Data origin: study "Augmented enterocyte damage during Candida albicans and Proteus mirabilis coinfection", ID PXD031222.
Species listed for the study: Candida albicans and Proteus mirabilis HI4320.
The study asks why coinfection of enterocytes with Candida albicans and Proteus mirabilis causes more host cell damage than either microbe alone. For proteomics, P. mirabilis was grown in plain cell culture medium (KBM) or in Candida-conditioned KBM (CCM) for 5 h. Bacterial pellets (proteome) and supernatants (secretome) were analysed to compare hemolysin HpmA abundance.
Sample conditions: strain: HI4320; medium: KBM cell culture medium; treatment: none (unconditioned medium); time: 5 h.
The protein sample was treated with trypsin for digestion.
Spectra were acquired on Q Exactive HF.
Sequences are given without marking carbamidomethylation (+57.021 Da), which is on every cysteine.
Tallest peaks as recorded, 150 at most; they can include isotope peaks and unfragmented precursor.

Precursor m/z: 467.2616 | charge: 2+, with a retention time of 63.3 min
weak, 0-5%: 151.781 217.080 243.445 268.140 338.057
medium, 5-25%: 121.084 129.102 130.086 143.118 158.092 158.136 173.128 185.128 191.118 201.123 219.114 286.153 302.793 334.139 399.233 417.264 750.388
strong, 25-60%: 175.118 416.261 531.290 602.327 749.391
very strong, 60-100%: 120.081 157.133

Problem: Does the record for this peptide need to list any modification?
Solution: No, none to report.

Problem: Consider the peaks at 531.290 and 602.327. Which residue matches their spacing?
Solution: Subtraction gives 71.037, which matches the residue mass of alanine (A) (71.037).

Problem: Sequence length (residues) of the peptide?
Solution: 8 residues long.

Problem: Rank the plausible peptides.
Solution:
  ALFADLQR (99%)

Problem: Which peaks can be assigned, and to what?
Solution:
m/z 120.081: imm. F
m/z 121.084: imm. F isotope
m/z 157.133: a2
m/z 158.092: y1-NH3
m/z 158.136: a2 isotope
m/z 175.118: y1
m/z 185.128: b2
m/z 191.118: internal FA-CO
m/z 219.114: internal FA
m/z 286.153: y2-NH3
m/z 334.139: internal FAD
m/z 399.233: y3-NH3
m/z 416.261: y3
m/z 417.264: y3 isotope
m/z 531.290: y4
m/z 602.327: y5
m/z 749.391: y6
m/z 750.388: y6 isotope

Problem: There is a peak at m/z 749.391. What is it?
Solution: Peak at m/z 749.391, assigned y6: the last 6 residues (FADLQR), charge 1+.

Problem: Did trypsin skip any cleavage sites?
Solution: There are none.